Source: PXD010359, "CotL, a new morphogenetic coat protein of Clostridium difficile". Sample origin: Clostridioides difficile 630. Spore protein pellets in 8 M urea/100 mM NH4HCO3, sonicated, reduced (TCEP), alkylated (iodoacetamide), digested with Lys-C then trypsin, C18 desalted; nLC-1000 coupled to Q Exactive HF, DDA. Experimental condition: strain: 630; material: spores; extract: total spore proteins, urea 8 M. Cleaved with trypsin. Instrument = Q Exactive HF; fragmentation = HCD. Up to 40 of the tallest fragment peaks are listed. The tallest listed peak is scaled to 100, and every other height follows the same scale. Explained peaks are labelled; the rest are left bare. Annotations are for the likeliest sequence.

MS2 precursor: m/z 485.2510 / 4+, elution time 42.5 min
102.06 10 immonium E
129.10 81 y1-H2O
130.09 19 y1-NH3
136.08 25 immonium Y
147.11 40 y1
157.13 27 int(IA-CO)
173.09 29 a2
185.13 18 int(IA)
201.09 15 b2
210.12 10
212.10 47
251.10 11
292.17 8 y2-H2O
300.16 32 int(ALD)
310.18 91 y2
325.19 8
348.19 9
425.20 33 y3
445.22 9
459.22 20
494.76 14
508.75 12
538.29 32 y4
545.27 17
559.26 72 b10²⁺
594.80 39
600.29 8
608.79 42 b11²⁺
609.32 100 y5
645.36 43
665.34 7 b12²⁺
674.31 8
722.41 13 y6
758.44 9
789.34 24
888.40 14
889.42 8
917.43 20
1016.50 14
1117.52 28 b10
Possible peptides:
  AEKDETRTGEVIALDYK | firm
Chemical formula: C83H136N22O31
Explained intensity: 68%
Source protein: Alpha-subunit of electron transfer flavoprotein (etfA1, Q188I8)
Protein's organism: Clostridioides difficile
Stretches of unproven order: A1-E2, K3-E10